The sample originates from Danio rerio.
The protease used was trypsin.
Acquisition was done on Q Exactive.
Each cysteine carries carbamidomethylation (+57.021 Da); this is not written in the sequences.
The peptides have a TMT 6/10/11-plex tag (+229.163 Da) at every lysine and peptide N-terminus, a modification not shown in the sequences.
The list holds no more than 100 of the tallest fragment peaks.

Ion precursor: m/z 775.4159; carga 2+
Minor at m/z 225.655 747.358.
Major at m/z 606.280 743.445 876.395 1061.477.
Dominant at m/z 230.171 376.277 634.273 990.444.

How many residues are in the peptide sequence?
9 residues.

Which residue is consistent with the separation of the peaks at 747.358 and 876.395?
Observed 129.037, residue mass 129.043, matched to glutamate (E).

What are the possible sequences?
DCELENAIK
Match confidence: 99%

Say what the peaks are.
y1+ 376.277 | b3+ 634.273 | b4+ 747.358 | b5+ 876.395 | b6+ 990.444 | b7+ 1061.477 | a3+ 606.280 | intact tag 230.171